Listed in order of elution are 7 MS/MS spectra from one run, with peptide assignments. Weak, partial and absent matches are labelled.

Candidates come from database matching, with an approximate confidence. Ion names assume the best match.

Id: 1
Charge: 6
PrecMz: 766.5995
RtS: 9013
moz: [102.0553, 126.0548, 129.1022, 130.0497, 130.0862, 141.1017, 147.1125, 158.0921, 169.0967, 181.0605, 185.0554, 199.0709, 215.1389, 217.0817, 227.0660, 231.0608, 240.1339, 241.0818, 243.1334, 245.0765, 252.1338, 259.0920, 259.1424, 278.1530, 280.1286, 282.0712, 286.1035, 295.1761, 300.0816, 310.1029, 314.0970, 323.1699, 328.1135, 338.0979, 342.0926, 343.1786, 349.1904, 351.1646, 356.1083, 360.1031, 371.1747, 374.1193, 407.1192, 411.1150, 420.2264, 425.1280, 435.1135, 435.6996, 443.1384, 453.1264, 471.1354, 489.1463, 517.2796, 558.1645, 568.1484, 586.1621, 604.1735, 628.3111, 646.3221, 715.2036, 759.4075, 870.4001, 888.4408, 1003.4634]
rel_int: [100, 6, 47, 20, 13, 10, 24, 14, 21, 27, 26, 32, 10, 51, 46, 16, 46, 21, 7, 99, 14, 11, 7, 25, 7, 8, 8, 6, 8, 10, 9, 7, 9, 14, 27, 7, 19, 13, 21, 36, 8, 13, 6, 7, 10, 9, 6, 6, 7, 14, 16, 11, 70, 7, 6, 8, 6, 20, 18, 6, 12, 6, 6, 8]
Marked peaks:
y1	147.1125
y2	278.1530
y3	349.1904
y4	420.2264
y5	517.2796
y5++	259.1424
y6	646.3221
y7	759.4075
y8	888.4408
y1-H2O	129.1022
y1-NH3	130.0862
y6-H2O	628.3111
b8-H3PO4	870.4001
b8-H3PO4++	435.6996
a2	158.0921
int PAA	240.1339
int EDD-H2O	342.0926
int DEE-H2O	356.1083
int EDD	360.1031
int PAAM	371.1747
int DEE	374.1193
int EEDD	489.1463
imm. E	102.0553
Proposed peptides:
1) NAKKEDS(+79.97)DEEEDDDS(+79.97)EEDEEDDEDEDEDEDEIEPAAMK with an M+2 precursor 90%
Organism: Homo sapiens
Observed mass: 4593.553 Da (M+2 peak)

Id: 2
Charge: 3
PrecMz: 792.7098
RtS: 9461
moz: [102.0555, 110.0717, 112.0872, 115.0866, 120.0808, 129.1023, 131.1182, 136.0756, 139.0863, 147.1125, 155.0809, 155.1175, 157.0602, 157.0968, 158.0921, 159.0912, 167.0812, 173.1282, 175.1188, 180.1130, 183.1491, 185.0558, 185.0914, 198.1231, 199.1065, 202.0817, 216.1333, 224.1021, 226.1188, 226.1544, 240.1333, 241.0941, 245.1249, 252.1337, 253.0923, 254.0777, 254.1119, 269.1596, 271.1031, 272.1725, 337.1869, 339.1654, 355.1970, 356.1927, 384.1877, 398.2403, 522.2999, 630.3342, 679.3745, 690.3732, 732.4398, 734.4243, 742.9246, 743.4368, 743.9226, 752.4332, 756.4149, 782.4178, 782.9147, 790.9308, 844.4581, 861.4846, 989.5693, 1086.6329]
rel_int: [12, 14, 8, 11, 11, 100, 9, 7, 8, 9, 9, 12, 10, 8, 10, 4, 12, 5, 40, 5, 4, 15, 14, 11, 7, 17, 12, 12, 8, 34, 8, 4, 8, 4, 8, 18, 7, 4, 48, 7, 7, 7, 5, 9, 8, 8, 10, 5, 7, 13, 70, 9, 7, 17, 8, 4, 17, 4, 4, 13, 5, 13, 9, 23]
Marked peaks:
y1	175.1188
y4	522.2999
y6	732.4398
y7	861.4846
y8	989.5693
y9	1086.6329
y12++	679.3745
y14++	756.4149
b2	202.0817
y1-NH3	158.0921
y2-NH3	245.1249
y7-NH3	844.4581
y15-H3PO4++	790.9308
b2-NH3	185.0558
b3-H3PO4	271.1031
b4-H3PO4	384.1877
int PGP	252.1337
int PKE-H2O	337.1869
int PGPS	339.1654
int PKE	355.1970
imm. E	102.0555
imm. R-NH3	112.0872
imm. F	120.0808
Proposed peptides:
1) SNS(+79.97)ISKS(+79.97)PGPSSPKEPLLFSR with an M+1 precursor 65%
2) SNSIS(+79.97)KS(+79.97)PGPSSPKEPLLFSR with an M+1 precursor 30%
Same sequence; the site is what is uncertain.
Organism: Homo sapiens
Observed mass: 2375.108 Da (M+1 peak)

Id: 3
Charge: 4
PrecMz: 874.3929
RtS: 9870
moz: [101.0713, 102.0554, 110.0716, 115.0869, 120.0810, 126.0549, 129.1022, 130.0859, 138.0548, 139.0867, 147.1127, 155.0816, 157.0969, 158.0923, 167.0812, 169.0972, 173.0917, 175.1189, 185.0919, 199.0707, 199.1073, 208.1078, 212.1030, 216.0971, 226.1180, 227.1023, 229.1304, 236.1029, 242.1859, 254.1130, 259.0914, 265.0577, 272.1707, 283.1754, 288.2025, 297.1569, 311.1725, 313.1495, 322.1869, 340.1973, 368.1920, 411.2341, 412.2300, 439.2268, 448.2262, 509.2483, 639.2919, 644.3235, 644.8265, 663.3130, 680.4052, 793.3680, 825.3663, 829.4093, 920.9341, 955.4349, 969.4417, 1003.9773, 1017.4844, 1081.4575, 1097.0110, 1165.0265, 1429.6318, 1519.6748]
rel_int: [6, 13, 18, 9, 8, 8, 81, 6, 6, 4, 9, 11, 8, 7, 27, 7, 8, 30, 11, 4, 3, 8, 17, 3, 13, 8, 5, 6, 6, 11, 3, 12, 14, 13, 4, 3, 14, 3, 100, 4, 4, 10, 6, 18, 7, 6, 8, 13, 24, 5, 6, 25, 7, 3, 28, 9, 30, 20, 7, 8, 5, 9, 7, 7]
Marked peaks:
y1	175.1189
y2	322.1869
y5	639.2919
y9	1081.4575
y13	1429.6318
y14++	793.3680
y17++	920.9341
b2	242.1859
b8	680.4052
y1-NH3	158.0923
y18-H3PO4++	955.4349
y19-H3PO4++	1003.9773
int PGG	212.1030
int GAP	226.1180
int KPG	283.1754
int PGGV	311.1725
int GAPS	313.1495
int KPGG	340.1973
int PGGVG	368.1920
int PSAR	412.2300
int PGGVGA	439.2268
imm. E	102.0554
imm. F	120.0810
Proposed peptides:
1) LKPGGVGAPSSSS(+79.97)PSPS(+79.97)PSARPGPPPSEEAMDFR with an M+1 precursor 30%
2) LKPGGVGAPSSSSPS(+79.97)PS(+79.97)PSARPGPPPSEEAMDFR with an M+1 precursor 25%
3) LKPGGVGAPS(+79.97)SSSPSPS(+79.97)PSARPGPPPSEEAMDFR with an M+1 precursor 10%
4) LKPGGVGAPSSS(+79.97)SPSPS(+79.97)PSARPGPPPSEEAMDFR with an M+1 precursor 10%
Same sequence; the site is what is uncertain.
Observed mass: 3493.542 Da (M+1 peak)

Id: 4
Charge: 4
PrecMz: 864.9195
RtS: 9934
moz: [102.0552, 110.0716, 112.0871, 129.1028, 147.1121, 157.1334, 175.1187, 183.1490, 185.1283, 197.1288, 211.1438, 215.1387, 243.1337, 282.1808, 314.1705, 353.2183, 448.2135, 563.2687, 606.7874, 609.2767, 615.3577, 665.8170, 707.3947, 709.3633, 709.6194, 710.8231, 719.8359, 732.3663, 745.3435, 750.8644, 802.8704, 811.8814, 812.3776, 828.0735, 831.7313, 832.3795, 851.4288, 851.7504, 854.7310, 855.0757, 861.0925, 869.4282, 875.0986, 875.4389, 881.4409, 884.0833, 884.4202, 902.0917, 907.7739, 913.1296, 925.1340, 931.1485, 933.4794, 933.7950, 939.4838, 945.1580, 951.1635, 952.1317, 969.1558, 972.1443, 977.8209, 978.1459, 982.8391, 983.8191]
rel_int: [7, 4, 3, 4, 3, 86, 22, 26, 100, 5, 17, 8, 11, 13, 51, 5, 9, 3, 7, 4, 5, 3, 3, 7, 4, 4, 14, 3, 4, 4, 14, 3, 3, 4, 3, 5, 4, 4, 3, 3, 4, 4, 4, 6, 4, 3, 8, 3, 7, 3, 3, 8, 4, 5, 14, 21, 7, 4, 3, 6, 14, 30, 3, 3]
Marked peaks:
y1	175.1187
y4	448.2135
y7	745.3435
y8	832.3795
y10++	563.2687
y11++	606.7874
y13++	719.8359
b2	185.1283
b3	314.1705
y13-H2O++	710.8231
y15-H3PO4++	802.8704
a2	157.1334
int LP-CO	183.1490
int LP	211.1438
int LE-CO	215.1387
int LE	243.1337
int PLA	282.1808
int PLAA	353.2183
imm. E	102.0552
imm. H	110.0716
imm. R-NH3	112.0871
Proposed peptides:
1) ALELPLAASSIPRPRT(+79.97)PS(+79.97)PESHRSPAEGSER with an M+1 precursor 40%
2) ALELPLAAS(+79.97)SIPRPRTPS(+79.97)PESHRSPAEGSER with an M+1 precursor 20%
3) ALELPLAASS(+79.97)IPRPRTPS(+79.97)PESHRSPAEGSER with an M+1 precursor 15%
4) ALELPLAAS(+79.97)SIPRPRT(+79.97)PSPESHRSPAEGSER with an M+1 precursor 5%
Same sequence; the site is what is uncertain.
Observed mass: 3455.649 Da (M+1 peak)

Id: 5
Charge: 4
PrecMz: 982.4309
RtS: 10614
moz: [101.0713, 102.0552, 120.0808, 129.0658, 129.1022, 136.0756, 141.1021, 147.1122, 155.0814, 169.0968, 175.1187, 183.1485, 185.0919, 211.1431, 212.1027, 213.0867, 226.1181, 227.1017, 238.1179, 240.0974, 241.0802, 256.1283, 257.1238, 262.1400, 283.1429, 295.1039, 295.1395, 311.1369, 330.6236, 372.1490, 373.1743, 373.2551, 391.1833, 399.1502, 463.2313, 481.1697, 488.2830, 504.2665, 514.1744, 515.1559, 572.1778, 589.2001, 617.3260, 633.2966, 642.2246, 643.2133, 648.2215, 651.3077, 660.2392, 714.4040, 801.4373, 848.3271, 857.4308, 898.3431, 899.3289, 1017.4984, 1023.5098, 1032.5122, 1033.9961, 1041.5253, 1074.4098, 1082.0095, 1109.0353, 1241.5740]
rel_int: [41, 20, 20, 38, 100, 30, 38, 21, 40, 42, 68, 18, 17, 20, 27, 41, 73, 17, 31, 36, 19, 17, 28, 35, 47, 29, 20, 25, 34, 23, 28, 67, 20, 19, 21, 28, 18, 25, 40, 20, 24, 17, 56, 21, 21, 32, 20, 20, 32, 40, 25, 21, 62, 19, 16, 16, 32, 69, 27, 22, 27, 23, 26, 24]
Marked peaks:
y1	175.1187
y3	373.2551
y4	488.2830
y5	617.3260
y15++	857.4308
b3	372.1490
b5	589.2001
b6	660.2392
y19-H3PO4++	1032.5122
b2-H2O	240.0974
b2-NH3	241.0802
b4-H2O	514.1744
b4-NH3	515.1559
b5-NH3	572.1778
b6-H2O	642.2246
b6-NH3	643.2133
b8-H2O	898.3431
b8-NH3	899.3289
a1	101.0713
int GPG	212.1027
int PAG	226.1181
int PGT-H2O	238.1179
int PGT	256.1283
int GAQ	257.1238
imm. E	102.0552
Proposed peptides:
1) QENC(+57.02)GAQQVPAGPGTST(+79.97)PPSS(+79.97)PVRTC(+57.02)GPLTDEDVVR with an M+2 precursor 35%
2) QENC(+57.02)GAQQVPAGPGTS(+79.97)TPPSS(+79.97)PVRTC(+57.02)GPLTDEDVVR with an M+2 precursor 15%
3) QENC(+57.02)GAQQVPAGPGTST(+79.97)PPS(+79.97)SPVRTC(+57.02)GPLTDEDVVR with an M+2 precursor 10%
4) QENC(+57.02)GAQQVPAGPGT(+79.97)STPPSS(+79.97)PVRTC(+57.02)GPLTDEDVVR with an M+2 precursor 10%
Same sequence; the site is what is uncertain.
Observed mass: 3925.694 Da (M+2 peak)

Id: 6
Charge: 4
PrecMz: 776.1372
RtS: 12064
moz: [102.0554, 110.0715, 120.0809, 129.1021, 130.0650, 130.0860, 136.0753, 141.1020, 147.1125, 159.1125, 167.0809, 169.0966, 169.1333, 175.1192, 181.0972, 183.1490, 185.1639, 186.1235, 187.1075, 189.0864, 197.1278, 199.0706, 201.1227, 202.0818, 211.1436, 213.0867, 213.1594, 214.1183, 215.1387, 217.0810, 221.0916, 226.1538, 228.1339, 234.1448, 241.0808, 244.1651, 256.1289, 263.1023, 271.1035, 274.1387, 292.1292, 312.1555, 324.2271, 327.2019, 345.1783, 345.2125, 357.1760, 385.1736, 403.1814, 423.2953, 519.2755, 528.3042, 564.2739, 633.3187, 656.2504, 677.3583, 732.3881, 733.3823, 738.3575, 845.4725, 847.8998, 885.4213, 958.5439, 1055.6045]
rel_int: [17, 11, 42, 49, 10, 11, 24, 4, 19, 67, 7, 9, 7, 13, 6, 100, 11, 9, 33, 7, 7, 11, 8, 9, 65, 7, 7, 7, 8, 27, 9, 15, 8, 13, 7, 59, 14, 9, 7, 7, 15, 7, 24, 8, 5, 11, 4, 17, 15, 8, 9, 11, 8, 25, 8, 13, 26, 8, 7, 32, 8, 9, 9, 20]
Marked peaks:
y1	147.1125
y2	244.1651
y3	345.2125
y5	519.2755
y6	633.3187
y7	732.3881
y8	845.4725
y10	1055.6045
y10++	528.3042
b2	187.1075
b3	274.1387
b4	403.1814
y1-H2O	129.1021
y1-NH3	130.0860
y2-H2O	226.1538
y3-H2O	327.2019
b2-H2O	169.0966
b3-H2O	256.1289
b4-H2O	385.1736
a2	159.1125
int GYA	292.1292
int PII	324.2271
int EIN	357.1760
int LVPI	423.2953
imm. E	102.0554
imm. Y	136.0753
Proposed peptides:
1) SVSEINSDDELS(+79.97)GKGYALVPIIVNSSTPK with an M+2 precursor 35%
2) SVSEINS(+79.97)DDELSGKGYALVPIIVNSSTPK with an M+2 precursor 35%
3) SVSEINSDDELSGKGY(+79.97)ALVPIIVNSSTPK with an M+2 precursor 20%
Same sequence; the site is what is uncertain.
Organism: Homo sapiens
Observed mass: 3100.520 Da (M+2 peak)

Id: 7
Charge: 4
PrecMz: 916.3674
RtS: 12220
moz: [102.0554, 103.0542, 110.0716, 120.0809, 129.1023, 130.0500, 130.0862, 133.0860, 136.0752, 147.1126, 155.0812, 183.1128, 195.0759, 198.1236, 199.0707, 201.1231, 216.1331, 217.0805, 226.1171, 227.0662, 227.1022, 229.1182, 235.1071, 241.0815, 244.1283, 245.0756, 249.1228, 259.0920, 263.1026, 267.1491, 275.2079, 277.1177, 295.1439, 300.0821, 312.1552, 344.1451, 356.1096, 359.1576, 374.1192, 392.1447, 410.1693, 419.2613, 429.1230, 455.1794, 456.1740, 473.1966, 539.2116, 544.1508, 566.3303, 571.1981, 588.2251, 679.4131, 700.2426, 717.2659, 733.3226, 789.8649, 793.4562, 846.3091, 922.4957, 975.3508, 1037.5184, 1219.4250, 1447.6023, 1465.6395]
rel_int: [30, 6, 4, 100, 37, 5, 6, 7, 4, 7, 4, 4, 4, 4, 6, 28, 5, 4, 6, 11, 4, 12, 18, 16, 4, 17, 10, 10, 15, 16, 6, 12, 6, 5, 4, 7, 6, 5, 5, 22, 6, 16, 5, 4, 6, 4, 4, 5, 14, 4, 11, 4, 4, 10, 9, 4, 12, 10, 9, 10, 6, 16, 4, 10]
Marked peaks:
y1	147.1126
y2	275.2079
y4	419.2613
y5	566.3303
y6	679.4131
y8	793.4562
y9	922.4957
y10	1037.5184
b2	244.1283
b3	359.1576
b4	473.1966
b5	588.2251
b6	717.2659
b7	846.3091
b8	975.3508
b10	1219.4250
y1-H2O	129.1023
y1-NH3	130.0862
y14-H3PO4	1465.6395
y14-H3PO4++	733.3226
y15-H3PO4++	789.8649
b2-H2O	226.1171
b2-NH3	227.1022
b4-NH3	456.1740
b5-NH3	571.1981
b6-NH3	700.2426
a2	216.1331
int DI-CO	201.1231
int DE-CO	217.0805
int DE-H2O	227.0662
int DI	229.1182
int DF-CO	235.1071
int EE-H2O	241.0815
int DE	245.0756
int FE-CO	249.1228
int EE	259.0920
int DF	263.1026
int FF-CO	267.1491
int FE	277.1177
int FF	295.1439
int DID	344.1451
int DEE-H2O	356.1096
int DEE	374.1192
int FED	392.1447
int DFF	410.1693
int DFFE	539.2116
imm. E	102.0554
imm. F	120.0809
Proposed peptides:
1) KDDNDEEEEDIDFFEDIDS(+79.97)DEDEGGLFGSKK with an M+1 precursor 99%
Organism: Homo sapiens
Observed mass: 3661.440 Da (M+1 peak)

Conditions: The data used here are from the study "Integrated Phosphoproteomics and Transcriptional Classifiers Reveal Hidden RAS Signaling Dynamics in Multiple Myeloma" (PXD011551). The origin of the sample is Homo sapiens. Experimental condition: health: multiple myeloma; strain: MM.1S; extract: phosphopeptide enrichment (Fe3+-IMAC). The digestion used trypsin. The spectra come from Q Exactive Plus, and fragmentation was by HCD.